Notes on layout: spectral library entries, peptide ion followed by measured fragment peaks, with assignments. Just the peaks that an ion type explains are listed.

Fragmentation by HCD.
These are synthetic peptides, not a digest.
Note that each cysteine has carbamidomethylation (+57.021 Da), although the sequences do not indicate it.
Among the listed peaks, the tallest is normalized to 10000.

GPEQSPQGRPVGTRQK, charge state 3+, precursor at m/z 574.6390
127.09|1748 "a2"
129.10|291 "y1-H2O"
155.08|1751 "b2"
227.10|269 "int. PE"
256.13|396 "a3"
258.11|697 "int. EQ"
284.12|1997 "b3"
355.16|383 "int. PEQ"
395.16|272 "b4-NH3"
412.18|1297 "b4"
469.23|887 "b9²⁺"
481.20|353 "b5-H2O"
482.19|402 "b5-NH3"
499.21|1184 "b5"
499.80|889 "y9²⁺"
555.63|2063 "y15³⁺"
563.82|359 "y10²⁺"
568.64|3203 "prec-H2O³⁺"
568.97|5756 "prec-NH3³⁺"
612.35|10000 "y11²⁺"
655.87|8021 "y12²⁺"
711.38|571 "y13-NH3²⁺"
719.90|6572 "y13²⁺"
775.41|1143 "y14-H2O²⁺"
784.42|4484 "y14²⁺"
Chance of being right: 0.99

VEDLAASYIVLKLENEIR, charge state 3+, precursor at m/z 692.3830
175.12|228 "y1"
201.12|4615 "a2"
229.12|5154 "b2"
245.08|270 "int. ED"
288.20|492 "y2"
300.15|359 "int. DLA"
340.15|197 "int. EDL-H2O"
344.14|3744 "b3"
358.16|260 "int. EDL"
429.20|421 "int. EDLA"
429.23|799 "a4"
451.26|175 "y7²⁺"
457.23|639 "b4"
500.27|231 "a5"
528.27|556 "b5"
531.29|258 "y4"
557.33|255 "y9²⁺"
599.30|184 "b6"
613.88|313 "y10²⁺"
660.33|398 "y5"
695.41|558 "y11²⁺"
738.92|1893 "y12²⁺"
773.41|816 "y6"
774.44|5337 "y13²⁺"
809.96|6281 "y14²⁺"
866.50|2051 "y15²⁺"
901.51|591 "y7"
915.01|194 "y16-H2O²⁺"
915.51|296 "y16-H2O²⁺+i"
924.02|10000 "y16²⁺"
979.53|366 "y17-H2O²⁺"
988.54|2183 "y17²⁺"
1014.59|489 "y8"
1113.66|417 "y9"
Chance of being right: 0.99

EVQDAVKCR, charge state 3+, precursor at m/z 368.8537
159.08|192 "int. DA-CO"
175.12|261 "y1"
187.07|204 "int. DA"
201.12|575 "a2"
211.11|709 "b2-H2O"
223.61|162 "y3-NH3²⁺"
228.13|129 "int. VQ"
232.13|391 "y3²⁺"
244.09|213 "int. QD"
281.66|740 "y4²⁺"
315.13|144 "int. QDA"
317.18|1376 "y5²⁺"
325.84|114 "y8³⁺"
335.15|1193 "y2"
339.17|245 "b3-H2O"
365.69|151 "y6-H2O²⁺"
366.18|280 "y6-NH3²⁺"
374.69|2478 "y6²⁺"
429.72|2854 "y7-H2O²⁺"
430.21|10000 "y7-NH3²⁺"
438.72|1416 "y7²⁺"
446.22|159 "y3-NH3"
463.24|2454 "y3"
488.26|175 "y8²⁺"
562.31|653 "y4"
633.35|453 "y5"
748.38|246 "y6"
Chance of being right: 0.99

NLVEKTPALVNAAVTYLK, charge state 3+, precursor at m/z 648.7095
129.10|1847 "y1-H2O"
200.14|8770 "a2"
228.13|4910 "b2"
327.20|2710 "b3"
458.26|1074 "int. VEKT"
483.78|1976 "b9²⁺"
524.31|2252 "y4"
533.32|945 "b10²⁺"
590.34|1003 "b11²⁺"
623.38|3508 "y5"
625.86|1693 "b12²⁺"
685.39|928 "b6"
694.41|6240 "y6"
744.94|920 "y14²⁺"
765.45|3943 "y7"
809.46|2316 "y15²⁺"
850.49|1266 "y16-NH3²⁺"
853.48|3416 "b8"
879.49|10000 "y8"
966.56|4763 "b9"
978.56|2440 "y9"
1065.63|1055 "b10"
1259.74|1566 "y12"
Chance of being right: 0.99